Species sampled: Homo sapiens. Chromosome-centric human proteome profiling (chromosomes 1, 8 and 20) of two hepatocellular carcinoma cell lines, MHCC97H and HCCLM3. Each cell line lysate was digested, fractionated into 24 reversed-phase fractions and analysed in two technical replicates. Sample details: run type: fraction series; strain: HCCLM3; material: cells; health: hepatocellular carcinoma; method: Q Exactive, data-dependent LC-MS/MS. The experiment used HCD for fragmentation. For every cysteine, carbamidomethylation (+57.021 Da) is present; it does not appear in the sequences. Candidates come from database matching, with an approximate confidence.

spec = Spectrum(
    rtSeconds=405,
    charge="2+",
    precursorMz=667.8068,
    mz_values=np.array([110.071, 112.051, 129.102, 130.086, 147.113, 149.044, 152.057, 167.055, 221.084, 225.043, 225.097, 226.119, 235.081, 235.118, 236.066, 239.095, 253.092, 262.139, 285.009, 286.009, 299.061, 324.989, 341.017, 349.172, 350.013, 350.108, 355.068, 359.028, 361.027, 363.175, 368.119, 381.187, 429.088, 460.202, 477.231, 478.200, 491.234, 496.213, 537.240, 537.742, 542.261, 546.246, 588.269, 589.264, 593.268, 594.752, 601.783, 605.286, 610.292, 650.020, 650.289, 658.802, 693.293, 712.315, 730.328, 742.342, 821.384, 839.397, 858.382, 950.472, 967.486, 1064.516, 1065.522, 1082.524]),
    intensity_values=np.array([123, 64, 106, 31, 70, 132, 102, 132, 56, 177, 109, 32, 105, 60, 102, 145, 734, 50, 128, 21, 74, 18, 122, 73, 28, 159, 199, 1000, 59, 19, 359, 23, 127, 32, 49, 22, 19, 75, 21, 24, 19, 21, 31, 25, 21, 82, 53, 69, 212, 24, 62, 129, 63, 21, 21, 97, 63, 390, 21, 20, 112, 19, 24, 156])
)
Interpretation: DHDKPHQQSDK
Probability: 99%
Alternative assignments: none
Modified residues: none
Calculated mass: 1333.6011 Da
Error: -1.5 ppm
Bonds covered: 10 of 10
Protein's organism: Homo sapiens
Neutral mass: 1333.599 Da
Order taken from the database: none
Assignments: 147.113 -> y1 +K, 262.139 -> y2 +D, 349.172 -> y3 +S, 477.231 -> y4 +Q, 605.286 -> y5 +Q, 742.342 -> y6 +H, 839.397 -> y7 +P, 967.486 -> y8 +K, 1082.524 -> y9 +D, 610.292 -> y10++ +H, 253.092 -> b2 +DH, 368.119 -> b3 +D, 496.213 -> b4 +K, 593.268 -> b5 +P, 730.328 -> b6 +H, 858.382 -> b7 +Q, 537.240 -> b9++ +QS, 594.752 -> b10++ +D, 129.102 -> y1-H2O, 130.086 -> y1-NH3, 460.202 -> y4-NH3, 821.384 -> y7-H2O, 950.472 -> y8-NH3, 1064.516 -> y9-H2O, 601.783 -> y10-NH3++, 235.081 -> b2-H2O, 350.108 -> b3-H2O, 478.200 -> b4-H2O, 712.315 -> b6-H2O, 225.097 -> a2, 658.802 -> parent-H2O++, 235.118 -> internal-PH, 363.175 -> internal-PHQ, 381.187 -> internal-HDK, 491.234 -> internal-PHQQ, 693.293 -> internal-PHQQSD, 110.071 -> Imm-H, 537.742 -> b9++ M+1, 1065.522 -> y9-H2O M+1